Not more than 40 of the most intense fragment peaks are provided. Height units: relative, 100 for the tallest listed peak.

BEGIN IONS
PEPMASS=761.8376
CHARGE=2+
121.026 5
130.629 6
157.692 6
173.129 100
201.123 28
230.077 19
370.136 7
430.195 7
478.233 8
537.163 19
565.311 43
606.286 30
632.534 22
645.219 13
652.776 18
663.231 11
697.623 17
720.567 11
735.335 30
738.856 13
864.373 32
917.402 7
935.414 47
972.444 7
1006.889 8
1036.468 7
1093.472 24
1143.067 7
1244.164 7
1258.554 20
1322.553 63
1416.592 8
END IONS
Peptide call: TVGD(cam)GTAEEGAM(ox)SPK (70%)
Precursor neutral mass: 1521.661 Da
Fragment ions:
478.233  y4
606.286  y6
735.335  y7
864.373  y8
935.414  y9
1036.468  y10
1093.472  y11
1322.553  y13
201.123  b2
430.195  b4
917.402  b9
1258.554  y13-CH4SO
652.776  y13-H2O(2+)
173.129  a2
230.077  internal GD(cam)

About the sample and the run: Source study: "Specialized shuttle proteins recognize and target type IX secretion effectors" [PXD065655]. The specimen is from Flavobacterium johnsoniae. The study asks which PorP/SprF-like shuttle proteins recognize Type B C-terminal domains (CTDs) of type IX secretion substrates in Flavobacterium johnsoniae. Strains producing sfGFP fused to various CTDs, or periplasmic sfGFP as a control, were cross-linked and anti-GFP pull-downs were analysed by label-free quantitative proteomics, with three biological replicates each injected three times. The sample: strain: CJ1827 (streptomycin-resistant derivative of ATCC 17061); material: cell lysate; medium: Casitone Yeast Extract (CYE); extract: anti-GFP co-immunoprecipitation after DSSO cross-linking. Proteolytic enzyme: trypsin. Mass spectrometer: Q Exactive Plus. Where isotope peaks gave a fragment's charge, it was converted to its singly charged m/z.